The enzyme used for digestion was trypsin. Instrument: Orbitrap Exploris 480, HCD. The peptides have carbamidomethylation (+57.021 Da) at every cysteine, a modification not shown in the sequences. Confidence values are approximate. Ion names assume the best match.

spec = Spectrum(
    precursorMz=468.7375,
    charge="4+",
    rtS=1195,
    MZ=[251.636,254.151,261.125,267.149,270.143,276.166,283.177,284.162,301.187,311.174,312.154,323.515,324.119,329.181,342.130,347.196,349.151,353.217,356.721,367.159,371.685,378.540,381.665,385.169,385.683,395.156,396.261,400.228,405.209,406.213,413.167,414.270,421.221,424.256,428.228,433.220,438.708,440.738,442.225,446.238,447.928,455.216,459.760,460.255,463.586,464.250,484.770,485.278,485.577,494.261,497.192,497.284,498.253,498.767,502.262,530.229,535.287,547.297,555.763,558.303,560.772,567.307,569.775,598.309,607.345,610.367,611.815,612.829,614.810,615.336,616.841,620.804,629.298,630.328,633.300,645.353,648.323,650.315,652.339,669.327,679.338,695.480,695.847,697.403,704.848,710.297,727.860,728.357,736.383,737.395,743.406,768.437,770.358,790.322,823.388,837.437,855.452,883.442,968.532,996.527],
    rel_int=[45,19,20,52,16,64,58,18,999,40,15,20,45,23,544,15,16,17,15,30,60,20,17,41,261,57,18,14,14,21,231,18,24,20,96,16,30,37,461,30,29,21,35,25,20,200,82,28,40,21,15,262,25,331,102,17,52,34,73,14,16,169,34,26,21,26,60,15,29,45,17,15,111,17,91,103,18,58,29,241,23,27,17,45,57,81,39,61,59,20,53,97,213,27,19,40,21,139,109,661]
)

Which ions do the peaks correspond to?
261.125: int. YP, 283.177: y3-H2O, 284.162: y3-NH3, 301.187: y3, 324.119: int. PED-H2O, 342.130: int. PED, 381.665: y7-NH3(2+), 385.683: b6(2+), 413.167: int. PEDA, 421.221: b3, 433.220: b7-H2O(2+), 438.708: y8(2+), 442.225: b7(2+), 446.238: y4-H2O, 455.216: int. IPED, 464.250: y4, 498.767: b8(2+), 535.287: y5, 547.297: b9(2+), 611.815: b10(2+), 633.300: b5, 650.315: y6, 669.327: b11(2+), 695.847: b12-H2O(2+), 704.848: b12(2+), 770.358: b6, 855.452: a7, 883.442: b7, 968.532: a8, 996.527: b8

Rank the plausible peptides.
TYRPDHLIPEDAYPGK
Confidence in the match: 0.99
Also possible: none close
Apparently also in the isolation window: FFDDHGALPETR, charge 3, m/z 468.89; its peaks: 276.166: y2, 405.209: y3, 502.262: y4, 743.406: y7, 790.322: b7